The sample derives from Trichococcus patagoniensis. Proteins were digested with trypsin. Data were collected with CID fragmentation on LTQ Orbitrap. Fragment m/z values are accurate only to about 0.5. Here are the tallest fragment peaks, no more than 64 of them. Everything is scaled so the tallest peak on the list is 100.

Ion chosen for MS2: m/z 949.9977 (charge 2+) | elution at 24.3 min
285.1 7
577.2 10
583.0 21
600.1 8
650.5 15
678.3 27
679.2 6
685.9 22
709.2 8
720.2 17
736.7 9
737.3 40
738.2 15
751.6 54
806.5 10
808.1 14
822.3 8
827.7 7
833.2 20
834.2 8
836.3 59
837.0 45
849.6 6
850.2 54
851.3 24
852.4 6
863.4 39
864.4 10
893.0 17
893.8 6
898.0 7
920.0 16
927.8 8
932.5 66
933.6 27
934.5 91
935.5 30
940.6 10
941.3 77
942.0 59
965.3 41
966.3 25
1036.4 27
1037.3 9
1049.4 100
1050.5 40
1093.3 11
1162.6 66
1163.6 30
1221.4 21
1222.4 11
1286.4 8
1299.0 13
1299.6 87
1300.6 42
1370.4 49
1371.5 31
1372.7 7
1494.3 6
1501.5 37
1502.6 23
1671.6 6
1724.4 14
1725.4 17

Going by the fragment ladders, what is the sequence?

The precursor is at m/z 949.9977, its charge is 2+, and its neutral mass is 1897.981 Da.

Start at 19.018 (water plus a proton) and follow the y series from the C-terminus:
y? 577.2: +558.2 = a gap (residues unknown)
y? 678.3: +101.1 = T
y? 806.5: +128.2 = K/Q
y? 863.4: +56.9 = G
y? 934.5: +71.1 = A
y? 1049.4: +114.9 = D
y? 1162.6: +113.2 = L/I
y? 1299.6: +137.0 = H
y? 1370.4: +70.8 = A
y? 1501.5: +131.1 = M
y? 1671.6: +170.1 = a mass that would fit A + V, or G + L/I
The last y ion falls 227.4 short of MH+, which corresponds to a mass that would fit A + R, or K/Q + V, or L/I + N

b ions, from the N-terminus, starting at a proton (1.007):
b? 285.1: +284.1 = a mass that would fit F + H, or H + M(+15.99), or K/Q + R
b? 600.1: +315.0 = a mass that would fit E + W
b? 737.3: +137.2 = H
b? 850.2: +112.9 = L/I
b? 965.3: +115.1 = D
b? 1036.4: +71.1 = A
b? 1093.3: +56.9 = G
b? 1221.4: +128.1 = K/Q

Across the two ladders, b 285.1 to the complement of y 1671.6: 56.7 = G
Across the two ladders, b 285.1 to the complement of y 1501.5: 113.4 = L/I

From these steps alone: {227.4}GLMAHLDAG(K/Q)T{558.2}. Read L as L or I.

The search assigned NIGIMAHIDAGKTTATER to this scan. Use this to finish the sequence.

The gap of 227.4 is NI, calculated 227.127.
The gap of 558.2 is TATER, calculated 558.276.
Its calculated mass is 1897.968 Da, and the precursor gives 1897.981.

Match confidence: 99%
Fragment matches: 577.2 is y5, 678.3 is y6, 806.5 is y7, 863.4 is y8, 934.5 is y9, 1049.4 is y10, 1162.6 is y11, 1299.6 is y12, 650.5 is y12 2+, 1370.4 is y13, 685.9 is y13 2+, 1501.5 is y14, 751.6 is y14 2+, 808.1 is y15 2+, 1671.6 is y16, 836.3 is y16 2+, 893.0 is y17 2+, 285.1 is b3, 600.1 is b6, 737.3 is b7, 850.2 is b8, 965.3 is b9, 1036.4 is b10, 1093.3 is b11, 1221.4 is b12, 583.0 is b6-NH3, 720.2 is b7-NH3, 833.2 is b8-NH3, 709.2 is a7, 822.3 is a8, 941.3 is precursor-H2O 2+, 942.0 is precursor-NH3 2+, 679.2 is y6 13C, 738.2 is b7 13C, 834.2 is b8-NH3 13C, 851.3 is b8 13C, 864.4 is y8 13C, 935.5 is y9 13C, 966.3 is b9 13C, 1037.3 is b10 13C, 1050.5 is y10 13C, 1163.6 is y11 13C, 1222.4 is b12 13C, 1300.6 is y12 13C, 1371.5 is y13 13C, 1502.6 is y14 13C